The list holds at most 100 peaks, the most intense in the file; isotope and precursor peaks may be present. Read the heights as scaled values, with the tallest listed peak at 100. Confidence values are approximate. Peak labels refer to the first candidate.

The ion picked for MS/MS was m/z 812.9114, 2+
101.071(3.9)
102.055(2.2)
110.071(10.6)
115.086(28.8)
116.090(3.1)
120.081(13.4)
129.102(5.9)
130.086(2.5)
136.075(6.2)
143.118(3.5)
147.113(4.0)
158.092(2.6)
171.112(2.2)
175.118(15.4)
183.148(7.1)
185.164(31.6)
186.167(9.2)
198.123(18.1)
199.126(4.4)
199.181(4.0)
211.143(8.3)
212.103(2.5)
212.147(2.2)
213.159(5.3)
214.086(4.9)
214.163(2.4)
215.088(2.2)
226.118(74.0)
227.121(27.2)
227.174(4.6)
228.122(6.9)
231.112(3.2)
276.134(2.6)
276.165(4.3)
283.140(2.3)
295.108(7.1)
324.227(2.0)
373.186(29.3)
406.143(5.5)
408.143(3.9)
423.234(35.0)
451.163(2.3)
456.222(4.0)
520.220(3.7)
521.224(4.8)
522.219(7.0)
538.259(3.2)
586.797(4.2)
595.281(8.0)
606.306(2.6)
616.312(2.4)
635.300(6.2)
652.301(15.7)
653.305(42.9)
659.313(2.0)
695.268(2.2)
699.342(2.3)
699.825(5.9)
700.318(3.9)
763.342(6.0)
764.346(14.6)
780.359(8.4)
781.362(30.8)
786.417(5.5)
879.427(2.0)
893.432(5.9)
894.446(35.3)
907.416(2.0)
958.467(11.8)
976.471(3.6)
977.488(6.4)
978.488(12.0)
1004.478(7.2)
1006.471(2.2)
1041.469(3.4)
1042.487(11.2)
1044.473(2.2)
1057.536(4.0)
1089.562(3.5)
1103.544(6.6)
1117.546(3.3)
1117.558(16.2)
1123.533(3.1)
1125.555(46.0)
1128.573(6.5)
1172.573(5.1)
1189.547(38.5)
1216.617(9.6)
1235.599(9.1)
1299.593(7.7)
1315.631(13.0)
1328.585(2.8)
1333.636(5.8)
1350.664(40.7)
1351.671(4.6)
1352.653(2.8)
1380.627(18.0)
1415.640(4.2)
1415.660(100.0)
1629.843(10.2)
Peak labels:
  175.118 y1
  276.165 y2
  423.234 y3
  538.259 y4
  595.281 y5
  652.301 y6
  780.359 y7
  213.159 b2
  158.092 y1-NH3
  763.342 y7-NH3
  185.164 a2
  101.071 immonium Q
  120.081 immonium F
  186.167 a2 M+1
Proposed peptide: VIPQFM(ox)LQGGDFTR - 0.98
PTMs: oxidation on M6
Intensity explained: 15%
Cleavages seen: 8 of 13
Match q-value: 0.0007
Protein: Peptidyl-prolyl cis-trans isomerase (DASC09_021490, A0AAV5QJB2)

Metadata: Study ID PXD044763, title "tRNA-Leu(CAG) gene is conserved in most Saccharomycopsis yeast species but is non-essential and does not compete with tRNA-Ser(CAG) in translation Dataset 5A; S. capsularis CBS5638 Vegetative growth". Sample origin: Saccharomycopsis capsularis. Recorded for this sample: strain: CBS5638; material: cells; time: 3 days (vegetative growth); medium: YPD agar. The digest was prepared with trypsin. What were the spectra measured on? Q Exactive. These are deconvoluted peaks, so an ion of higher charge, the precursor included, can appear at its 1+ m/z.